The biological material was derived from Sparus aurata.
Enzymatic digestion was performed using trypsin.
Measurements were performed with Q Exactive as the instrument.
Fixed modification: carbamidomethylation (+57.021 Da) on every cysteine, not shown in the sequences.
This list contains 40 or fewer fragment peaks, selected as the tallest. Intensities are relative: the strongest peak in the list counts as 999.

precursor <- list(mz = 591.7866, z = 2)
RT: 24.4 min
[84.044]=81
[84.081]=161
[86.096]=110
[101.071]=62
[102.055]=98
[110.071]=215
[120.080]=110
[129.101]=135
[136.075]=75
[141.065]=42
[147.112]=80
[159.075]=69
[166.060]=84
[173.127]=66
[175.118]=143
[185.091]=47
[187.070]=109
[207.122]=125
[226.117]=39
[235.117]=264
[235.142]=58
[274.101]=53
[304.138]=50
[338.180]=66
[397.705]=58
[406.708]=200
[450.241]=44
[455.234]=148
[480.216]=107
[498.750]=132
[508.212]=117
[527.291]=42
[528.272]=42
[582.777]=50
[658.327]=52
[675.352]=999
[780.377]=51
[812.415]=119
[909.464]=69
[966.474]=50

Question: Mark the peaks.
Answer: [(675.352, "y5+"), (235.117, "int. PH"), (110.071, "Imm-H"), (406.708, "y6++"), (455.234, "y7++"), (175.118, "y1+"), (498.750, "y8++"), (207.122, "int. PH-CO"), (812.415, "y6+"), (508.212, "b5+"), (120.080, "Imm-F"), (187.070, "b2+"), (480.216, "a5+"), (84.044, "Imm-Q-NH3"), (159.075, "a2+"), (909.464, "y7+"), (338.180, "y5++"), (101.071, "Imm-Q"), (274.101, "b3+"), (658.327, "y5-NH3+"), (582.777, "prec-H2O++"), (185.091, "int. SP"), (450.241, "y3+"), (226.117, "int. PQ")]

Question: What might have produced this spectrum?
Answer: ADSPHPQFQR (prob. 99%)

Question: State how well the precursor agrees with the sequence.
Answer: The theoretical m/z is 591.7862, which gives an error of +0.7 ppm.